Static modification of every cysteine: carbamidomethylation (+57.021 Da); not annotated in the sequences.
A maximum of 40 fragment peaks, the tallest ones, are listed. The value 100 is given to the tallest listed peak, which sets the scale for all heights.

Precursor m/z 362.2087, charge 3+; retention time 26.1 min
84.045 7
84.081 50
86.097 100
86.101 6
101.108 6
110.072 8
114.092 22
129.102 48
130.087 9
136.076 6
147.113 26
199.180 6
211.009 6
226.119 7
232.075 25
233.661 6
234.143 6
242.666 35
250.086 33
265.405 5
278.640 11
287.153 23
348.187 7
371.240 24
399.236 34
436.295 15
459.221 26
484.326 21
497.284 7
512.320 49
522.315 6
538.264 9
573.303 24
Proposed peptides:
  IRELPQNSK (0.99)
Modified residues: none; Theoretical neutral mass: 1083.6037 Da; Error: +0.6 ppm; Matched intensity: 71%; Backbone bonds with an ion: 5 of 8; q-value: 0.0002; Neutral mass: 1083.604 Da; Order taken from the database: I1-E3, P5-Q6
Annotated peaks:
immonium L/I	86.097
immonium K-NH3	84.081
b4	512.320
y1-H2O	129.102
b3	399.236
y1	147.113
y4-NH3	459.221
a3	371.240
y5	573.303
y5²⁺	287.153
a4	484.326
y5-NH3²⁺	278.640
y1-NH3	130.087
y3	348.187
immonium E-H2O	84.045
PQ internal	226.119
immonium K	101.108
y2	234.143

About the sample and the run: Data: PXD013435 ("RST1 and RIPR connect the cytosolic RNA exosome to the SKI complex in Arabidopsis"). Sample from Arabidopsis thaliana. Recorded for this sample: strain: Col-0; material: flower buds. Cleaved with trypsin. Data were collected on Q Exactive.